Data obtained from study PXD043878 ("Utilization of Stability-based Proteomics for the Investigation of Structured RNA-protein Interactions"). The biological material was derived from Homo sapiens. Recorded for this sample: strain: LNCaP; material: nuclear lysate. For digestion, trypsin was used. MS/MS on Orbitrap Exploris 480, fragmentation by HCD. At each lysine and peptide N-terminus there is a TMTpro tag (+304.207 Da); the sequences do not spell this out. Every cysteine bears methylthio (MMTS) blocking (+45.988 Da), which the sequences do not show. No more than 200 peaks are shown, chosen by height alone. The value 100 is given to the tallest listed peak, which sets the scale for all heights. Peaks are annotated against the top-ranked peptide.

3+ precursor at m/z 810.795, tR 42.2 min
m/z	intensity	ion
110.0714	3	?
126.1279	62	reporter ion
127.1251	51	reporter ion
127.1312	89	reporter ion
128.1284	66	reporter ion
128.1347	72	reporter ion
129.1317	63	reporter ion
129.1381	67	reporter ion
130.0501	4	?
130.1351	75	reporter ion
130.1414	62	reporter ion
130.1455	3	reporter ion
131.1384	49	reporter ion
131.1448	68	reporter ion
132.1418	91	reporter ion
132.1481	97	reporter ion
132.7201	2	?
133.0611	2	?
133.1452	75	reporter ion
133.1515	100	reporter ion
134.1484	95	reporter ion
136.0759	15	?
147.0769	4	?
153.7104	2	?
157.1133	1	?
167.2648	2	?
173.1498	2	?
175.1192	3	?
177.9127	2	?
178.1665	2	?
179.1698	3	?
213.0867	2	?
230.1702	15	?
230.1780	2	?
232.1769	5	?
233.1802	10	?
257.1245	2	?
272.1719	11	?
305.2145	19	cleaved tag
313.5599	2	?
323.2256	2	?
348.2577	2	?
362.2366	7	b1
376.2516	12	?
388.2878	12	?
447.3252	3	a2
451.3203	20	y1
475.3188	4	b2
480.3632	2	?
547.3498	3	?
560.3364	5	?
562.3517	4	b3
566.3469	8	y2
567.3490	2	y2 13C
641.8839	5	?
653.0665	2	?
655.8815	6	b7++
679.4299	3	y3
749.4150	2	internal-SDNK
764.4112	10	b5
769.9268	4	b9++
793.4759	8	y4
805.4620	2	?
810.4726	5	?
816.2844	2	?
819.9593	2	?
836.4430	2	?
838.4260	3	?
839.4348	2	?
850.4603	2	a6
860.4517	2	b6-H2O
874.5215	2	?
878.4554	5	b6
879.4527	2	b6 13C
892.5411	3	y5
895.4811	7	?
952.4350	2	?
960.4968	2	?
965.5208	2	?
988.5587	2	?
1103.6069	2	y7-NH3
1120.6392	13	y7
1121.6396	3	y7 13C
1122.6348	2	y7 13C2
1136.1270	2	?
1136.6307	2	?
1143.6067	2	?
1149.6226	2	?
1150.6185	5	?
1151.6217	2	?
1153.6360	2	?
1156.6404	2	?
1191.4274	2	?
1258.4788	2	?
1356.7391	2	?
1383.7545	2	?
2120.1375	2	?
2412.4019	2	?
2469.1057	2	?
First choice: GLSSDNKPMVNLDK
Conf.: 0.99
PTMs: only the fixed ones | Chemical formula: C87[13C]21H183N21[15N]6O32S | Share of listed intensity explained: 86% | Cleavages seen: 11 of 13 | From protein: SAP domain-containing ribonucleoprotein (SARNP, P82979) | Location: 136-149 | Organism: Homo sapiens | Precursor neutral mass: 2429.363 Da | Order not fixed by the main ion series: S4-D5, P8-M9